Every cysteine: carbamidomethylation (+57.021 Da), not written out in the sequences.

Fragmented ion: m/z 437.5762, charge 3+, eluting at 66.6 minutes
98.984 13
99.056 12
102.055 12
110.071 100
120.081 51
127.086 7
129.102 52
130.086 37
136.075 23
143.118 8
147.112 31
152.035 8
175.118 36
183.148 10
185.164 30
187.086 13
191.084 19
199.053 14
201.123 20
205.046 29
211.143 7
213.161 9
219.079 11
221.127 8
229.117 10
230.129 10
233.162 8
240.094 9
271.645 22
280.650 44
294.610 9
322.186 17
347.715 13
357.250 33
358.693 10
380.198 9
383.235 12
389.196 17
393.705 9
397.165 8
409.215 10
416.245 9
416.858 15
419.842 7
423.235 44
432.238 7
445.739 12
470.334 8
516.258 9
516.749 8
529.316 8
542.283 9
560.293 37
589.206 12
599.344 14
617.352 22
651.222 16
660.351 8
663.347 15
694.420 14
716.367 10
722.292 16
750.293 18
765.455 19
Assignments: [(147.11, "y1"), (357.25, "y3"), (470.33, "y4"), (694.42, "y6"), (347.72, "y6++"), (765.46, "y7"), (383.24, "y7++"), (219.08, "b2"), (129.10, "y1-H2O"), (130.09, "y1-NH3"), (191.08, "a2"), (416.25, "prec-CH4SO+++"), (409.22, "internal-ASHL"), (110.07, "imm(H)")]
Best hit: M(+15.99)ADIVASHLPLK (0.99)
PTMs: oxidation on M1
Molecular formula: C58H99N15O17S
Error: +0.3 ppm
Source protein: Lon protease (lon, A0ABM5LZH6)

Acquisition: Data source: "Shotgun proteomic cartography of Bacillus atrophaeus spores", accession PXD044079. The sample is from Bacillus atrophaeus ATCC 9372. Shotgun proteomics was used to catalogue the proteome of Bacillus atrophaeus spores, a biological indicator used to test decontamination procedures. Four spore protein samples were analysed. Recorded for this sample: strain: ATCC 9372; material: spores; extract: SDS-PAGE single band, trypsin digest. Proteolysis: trypsin. For these measurements the instrument was Q Exactive HF.